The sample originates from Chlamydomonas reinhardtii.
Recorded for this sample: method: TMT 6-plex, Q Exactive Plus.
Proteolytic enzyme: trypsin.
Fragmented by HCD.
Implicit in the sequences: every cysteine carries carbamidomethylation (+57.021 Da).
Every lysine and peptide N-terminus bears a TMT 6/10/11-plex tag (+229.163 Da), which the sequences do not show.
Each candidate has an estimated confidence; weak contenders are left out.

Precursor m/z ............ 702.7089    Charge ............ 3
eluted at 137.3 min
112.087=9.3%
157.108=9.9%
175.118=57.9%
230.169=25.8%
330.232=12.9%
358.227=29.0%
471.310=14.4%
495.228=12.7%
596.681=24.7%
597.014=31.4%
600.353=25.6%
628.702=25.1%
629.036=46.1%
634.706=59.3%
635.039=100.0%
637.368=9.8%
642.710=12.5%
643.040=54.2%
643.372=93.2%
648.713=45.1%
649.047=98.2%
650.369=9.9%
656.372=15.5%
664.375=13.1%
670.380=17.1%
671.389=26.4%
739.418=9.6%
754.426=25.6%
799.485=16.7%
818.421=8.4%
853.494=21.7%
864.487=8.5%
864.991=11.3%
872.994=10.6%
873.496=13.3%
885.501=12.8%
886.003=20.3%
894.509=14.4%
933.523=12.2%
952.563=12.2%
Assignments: imm. R-NH3 (112.087) | y1-H2O (157.108) | y1 (175.118) | cleaved tag (230.169) | a1 (330.232) | b1 (358.227) | b2 (471.310) | b3 (600.353) | b4 (671.389) | y6-H3PO4 (739.418) | b5-CH4SO (754.426) | b5 (818.421) | b6-CH4SO (853.494) | b7-CH4SO (952.563)
Leading candidate: QLEAM[Oxidation]VVPRPIS[Phospho]RER
Confidence: very high
Modified residues: oxidation on M5 and phosphorylation on S12
Formula: C84[13C]4H154N26[15N]O28PS
Calculated mass: 2105.1020 Da
Explained intensity: 27%
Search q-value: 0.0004
Organism: Chlamydomonas reinhardtii
Observed mass: 2105.105 Da